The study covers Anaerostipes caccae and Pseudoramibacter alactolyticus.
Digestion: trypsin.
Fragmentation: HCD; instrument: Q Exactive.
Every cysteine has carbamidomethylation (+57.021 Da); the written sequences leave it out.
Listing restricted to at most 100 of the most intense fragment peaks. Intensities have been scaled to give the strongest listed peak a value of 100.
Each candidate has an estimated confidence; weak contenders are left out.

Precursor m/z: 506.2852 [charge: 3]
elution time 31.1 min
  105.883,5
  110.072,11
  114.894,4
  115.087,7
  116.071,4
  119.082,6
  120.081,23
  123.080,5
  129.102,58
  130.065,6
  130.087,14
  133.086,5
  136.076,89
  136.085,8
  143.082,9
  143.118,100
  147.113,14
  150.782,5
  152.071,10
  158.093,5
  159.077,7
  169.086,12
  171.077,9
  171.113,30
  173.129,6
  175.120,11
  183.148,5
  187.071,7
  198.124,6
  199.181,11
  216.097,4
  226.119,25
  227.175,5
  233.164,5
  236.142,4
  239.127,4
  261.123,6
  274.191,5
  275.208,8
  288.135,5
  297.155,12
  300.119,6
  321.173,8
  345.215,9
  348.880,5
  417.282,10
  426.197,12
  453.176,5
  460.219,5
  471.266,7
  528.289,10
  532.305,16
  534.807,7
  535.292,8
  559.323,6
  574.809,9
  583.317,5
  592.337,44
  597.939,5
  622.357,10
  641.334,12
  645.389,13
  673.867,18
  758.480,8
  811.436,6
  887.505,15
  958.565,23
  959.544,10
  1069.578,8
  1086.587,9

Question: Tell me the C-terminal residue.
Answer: K (lysine).

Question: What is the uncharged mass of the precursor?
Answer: That works out to 1515.834 Da: (m/z − 1.00728) × 3.

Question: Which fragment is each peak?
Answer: 147.113 y1+, 275.208 y2+, 417.282 y4+, 532.305 y5+, 645.389 y6+, 758.480 y7+, 887.505 y8+, 958.565 y9+, 592.337 y11++, 673.867 y12++, 171.113 b2+, 129.102 y1-H2O+, 130.087 y1-NH3+, 471.266 y9-NH3++, 1069.578 y10-NH3+, 534.807 y10-H2O++, 535.292 y10-NH3++, 143.118 a2+, 115.087 AA-CO internal, 143.082 AA internal, 159.077 DA-CO internal, 187.071 DA internal, 198.124 PQ-CO internal, 199.181 LL-CO internal, 226.119 PQ internal, 227.175 LL internal, 261.123 YP internal, 297.155 PQA internal, 426.197 PQAE internal, 460.219 YPQA internal, 136.076 imm. Y

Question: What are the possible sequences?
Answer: {"AVYPQAELLDAAKK": "firm"}

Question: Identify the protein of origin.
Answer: short-chain-enoyl-CoA hydratase (crt, B0M9N3, Anaerostipes caccae), residues 178 to 191.

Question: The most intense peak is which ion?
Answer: You are looking at a2+ at m/z 143.118, which corresponds to the first 2 residues (AV), charge 1+, minus CO.

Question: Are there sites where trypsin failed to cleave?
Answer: Yes, 1; the enzyme did not cut after K13.